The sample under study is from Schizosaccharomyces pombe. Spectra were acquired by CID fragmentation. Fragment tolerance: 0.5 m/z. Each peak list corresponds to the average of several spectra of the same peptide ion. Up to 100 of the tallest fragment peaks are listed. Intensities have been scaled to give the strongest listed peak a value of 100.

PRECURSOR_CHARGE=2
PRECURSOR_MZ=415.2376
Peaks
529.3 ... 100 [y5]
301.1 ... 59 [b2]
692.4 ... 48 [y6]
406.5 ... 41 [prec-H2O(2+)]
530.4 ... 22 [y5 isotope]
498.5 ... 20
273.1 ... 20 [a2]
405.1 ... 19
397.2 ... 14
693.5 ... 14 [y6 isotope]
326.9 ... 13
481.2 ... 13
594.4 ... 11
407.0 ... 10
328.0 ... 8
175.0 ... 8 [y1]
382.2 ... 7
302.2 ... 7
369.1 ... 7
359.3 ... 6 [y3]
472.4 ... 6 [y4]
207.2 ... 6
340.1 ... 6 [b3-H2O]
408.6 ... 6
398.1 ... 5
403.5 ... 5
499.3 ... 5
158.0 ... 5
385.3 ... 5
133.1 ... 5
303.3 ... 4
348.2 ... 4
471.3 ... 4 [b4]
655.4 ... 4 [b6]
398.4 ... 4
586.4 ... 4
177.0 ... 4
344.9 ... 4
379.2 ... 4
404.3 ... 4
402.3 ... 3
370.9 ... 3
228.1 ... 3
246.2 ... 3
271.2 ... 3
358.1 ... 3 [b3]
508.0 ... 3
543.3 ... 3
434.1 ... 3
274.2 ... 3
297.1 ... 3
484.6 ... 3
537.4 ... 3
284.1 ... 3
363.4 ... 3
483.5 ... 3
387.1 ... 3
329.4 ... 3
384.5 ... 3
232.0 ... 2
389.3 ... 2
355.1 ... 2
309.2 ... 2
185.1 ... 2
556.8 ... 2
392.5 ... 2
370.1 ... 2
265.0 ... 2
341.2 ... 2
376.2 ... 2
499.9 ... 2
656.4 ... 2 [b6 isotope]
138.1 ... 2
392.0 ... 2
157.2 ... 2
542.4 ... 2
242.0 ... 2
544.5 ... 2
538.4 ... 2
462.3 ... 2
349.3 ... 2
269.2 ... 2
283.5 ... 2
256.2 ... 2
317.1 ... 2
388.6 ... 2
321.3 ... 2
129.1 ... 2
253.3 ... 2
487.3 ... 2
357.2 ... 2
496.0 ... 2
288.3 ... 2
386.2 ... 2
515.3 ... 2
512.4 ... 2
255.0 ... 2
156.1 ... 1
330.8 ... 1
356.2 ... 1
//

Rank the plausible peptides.
HYGIAIR (secure)

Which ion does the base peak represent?
m/z 529.3: y5, the last 5 residues (GIAIR), charge 1+.

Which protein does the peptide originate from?
Uncharacterized protein C24B11.05 (SPAC24B11.05, Q09893), residues 56 to 62.

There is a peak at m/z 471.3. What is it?
The m/z 471.3 peak is b4, meaning the first 4 residues (HYGI), charge 1+.